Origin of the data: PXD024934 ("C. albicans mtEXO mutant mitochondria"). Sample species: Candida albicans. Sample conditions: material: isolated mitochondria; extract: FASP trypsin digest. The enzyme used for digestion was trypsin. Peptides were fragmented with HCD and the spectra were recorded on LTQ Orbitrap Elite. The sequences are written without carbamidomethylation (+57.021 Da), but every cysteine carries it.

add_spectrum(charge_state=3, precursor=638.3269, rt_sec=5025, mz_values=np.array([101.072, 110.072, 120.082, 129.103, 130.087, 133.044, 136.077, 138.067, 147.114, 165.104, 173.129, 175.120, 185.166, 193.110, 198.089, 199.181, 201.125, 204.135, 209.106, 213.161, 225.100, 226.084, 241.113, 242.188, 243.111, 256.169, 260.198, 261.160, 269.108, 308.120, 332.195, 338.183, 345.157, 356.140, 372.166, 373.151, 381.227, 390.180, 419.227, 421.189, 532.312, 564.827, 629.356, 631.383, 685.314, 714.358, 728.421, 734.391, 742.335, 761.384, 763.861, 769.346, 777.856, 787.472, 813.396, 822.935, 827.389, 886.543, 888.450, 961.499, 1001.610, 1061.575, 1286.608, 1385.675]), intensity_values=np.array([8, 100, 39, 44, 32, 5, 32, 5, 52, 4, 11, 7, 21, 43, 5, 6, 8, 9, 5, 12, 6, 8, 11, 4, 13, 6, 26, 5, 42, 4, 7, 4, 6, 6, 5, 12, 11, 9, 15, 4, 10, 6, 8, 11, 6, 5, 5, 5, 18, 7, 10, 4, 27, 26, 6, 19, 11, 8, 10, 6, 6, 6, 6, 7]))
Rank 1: HMSLNSDADRIENAVLK
Confidence: very strong, 99%
Modified residues: none
Formula: C79H133N25O28S
Cleavages seen: 9 of 16
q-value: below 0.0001
Observed mass: 1911.959 Da
Stretches of unproven order: L4-D7, A8-E12
Peak identities:
110.072	Imm-H
129.103	y1-H2O
130.087	y1-NH3
147.114	y1
173.129	SL-CO internal
185.166	VL-CO internal
201.125	SL internal
213.161	VL internal
241.113	a2
242.188	y2-H2O
260.198	y2
269.108	b2
356.140	b3
564.827	y10(2+)
685.314	b12(2+)
714.358	y13-NH3(2+)
742.335	b13(2+)
769.346	b14-NH3(2+)
777.856	b14(2+)
822.935	y15(2+)
827.389	b15(2+)
888.450	y16(2+)